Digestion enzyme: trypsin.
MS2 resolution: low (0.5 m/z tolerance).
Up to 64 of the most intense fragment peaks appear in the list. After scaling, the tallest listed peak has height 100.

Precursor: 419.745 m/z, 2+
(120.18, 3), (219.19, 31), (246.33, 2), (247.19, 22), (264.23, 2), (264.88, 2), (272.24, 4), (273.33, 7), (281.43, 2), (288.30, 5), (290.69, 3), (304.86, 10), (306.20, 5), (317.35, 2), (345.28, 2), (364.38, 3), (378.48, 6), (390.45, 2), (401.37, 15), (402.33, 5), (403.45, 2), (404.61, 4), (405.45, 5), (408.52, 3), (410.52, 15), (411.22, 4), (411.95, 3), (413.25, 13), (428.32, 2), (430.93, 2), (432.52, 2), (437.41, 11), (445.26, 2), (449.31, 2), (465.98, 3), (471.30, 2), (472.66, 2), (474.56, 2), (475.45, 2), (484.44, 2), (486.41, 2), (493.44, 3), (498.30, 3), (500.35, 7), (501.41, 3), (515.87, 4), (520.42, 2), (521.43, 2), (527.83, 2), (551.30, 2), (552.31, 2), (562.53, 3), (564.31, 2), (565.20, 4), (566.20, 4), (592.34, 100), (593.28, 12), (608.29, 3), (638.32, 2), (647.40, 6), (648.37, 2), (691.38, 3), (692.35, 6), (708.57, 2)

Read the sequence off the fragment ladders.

A precursor at m/z 419.745 with charge 2+ means a neutral mass of 837.475 Da.

Starting from water plus a proton (19.018), the y series reads from the C-terminus:
y2 246.33: +227.31 = possibly A + R, or K/Q + V, or L/I + N (order not shown)
y4 445.26: +198.93 = possibly A + K/Q (order not shown)
y5 592.34: +147.08 = F
y6 691.38: +99.04 = V
MH+ minus the last y ion: 147.10 = F

Reading the b ions from the N-terminus, with a proton (1.007) as the start:
b2 247.19: +246.18 = possibly D + M, or F + V, or M(+15.99) + V (order not shown)
b? 692.35: +445.16 = an open gap
Spacing between the final b ion and MH+ minus water: 128.12 = K/Q

The complement of y 246.33 lies 99.19 from b 692.35: V

That gives FVF(198.93 Da)V(K/Q); these steps do not settle the rest.

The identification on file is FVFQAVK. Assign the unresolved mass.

- QA: calculated 199.096, observed 198.93
Whole peptide: calculated 837.475 Da, measured 837.475.

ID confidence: 0.99
Ions assigned: 219.19 is a2, 246.33 is y2, 247.19 is b2, 410.52 is p-H2O++, 445.26 is y4, 592.34 is y5, 691.38 is y6, 692.35 is b6